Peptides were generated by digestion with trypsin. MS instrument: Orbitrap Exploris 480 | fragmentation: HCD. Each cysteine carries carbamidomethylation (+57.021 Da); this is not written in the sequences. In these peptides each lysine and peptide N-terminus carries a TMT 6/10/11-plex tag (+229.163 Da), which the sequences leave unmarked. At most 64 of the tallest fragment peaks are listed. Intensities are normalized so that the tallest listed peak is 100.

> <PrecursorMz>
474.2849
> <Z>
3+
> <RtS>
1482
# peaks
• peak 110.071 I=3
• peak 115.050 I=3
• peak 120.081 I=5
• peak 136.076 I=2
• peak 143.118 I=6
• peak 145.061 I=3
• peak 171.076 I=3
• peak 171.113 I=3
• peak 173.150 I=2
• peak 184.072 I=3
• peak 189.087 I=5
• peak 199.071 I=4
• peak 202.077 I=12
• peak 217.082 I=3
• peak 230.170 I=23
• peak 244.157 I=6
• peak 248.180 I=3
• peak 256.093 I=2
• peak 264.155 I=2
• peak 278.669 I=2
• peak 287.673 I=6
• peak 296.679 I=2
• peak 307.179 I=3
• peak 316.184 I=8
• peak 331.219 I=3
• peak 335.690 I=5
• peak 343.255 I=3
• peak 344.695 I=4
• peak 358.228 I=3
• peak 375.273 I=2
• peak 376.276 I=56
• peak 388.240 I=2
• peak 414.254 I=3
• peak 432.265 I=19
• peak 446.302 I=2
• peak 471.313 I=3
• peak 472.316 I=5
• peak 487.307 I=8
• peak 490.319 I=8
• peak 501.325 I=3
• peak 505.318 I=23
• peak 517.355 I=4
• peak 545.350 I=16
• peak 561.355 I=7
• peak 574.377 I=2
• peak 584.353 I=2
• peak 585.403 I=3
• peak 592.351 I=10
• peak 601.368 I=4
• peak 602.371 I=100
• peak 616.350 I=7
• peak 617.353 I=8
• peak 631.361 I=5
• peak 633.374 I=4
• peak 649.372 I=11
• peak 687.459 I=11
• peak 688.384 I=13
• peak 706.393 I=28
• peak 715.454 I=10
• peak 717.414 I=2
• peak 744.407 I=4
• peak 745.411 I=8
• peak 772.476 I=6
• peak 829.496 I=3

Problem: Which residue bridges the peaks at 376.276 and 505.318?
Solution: The peaks are 129.042 apart, matching glutamate (E) with residue mass 129.043.

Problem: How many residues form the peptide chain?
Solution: It contains 10 residues.

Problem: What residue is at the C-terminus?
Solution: Lysine (K).

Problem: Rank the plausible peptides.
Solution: TTLGIGGSEK
P(correct): 0.99

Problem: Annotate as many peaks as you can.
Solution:
int. GG: 115.050
int. LG-CO: 143.118
int. GS: 145.061
int. LG: 171.113
int. SE-CO: 189.087
int. SE-H2O: 199.071
int. SE: 217.082
whole tag: 230.170
y2-H2O++: 244.157
y3-H2O++: 287.673
y3++: 296.679
y4-H2O++: 316.184
b1: 331.219
y5-H2O++: 344.695
y1: 376.276
b2-H2O: 414.254
b2: 432.265
y2-H2O: 487.307
y2: 505.318
a3: 517.355
b3: 545.350
a4: 574.377
y3: 592.351
b4: 602.371
y4-H2O: 631.361
y4: 649.372
a5: 687.459
y5-H2O: 688.384
y5: 706.393
b5: 715.454
b6: 772.476
b7: 829.496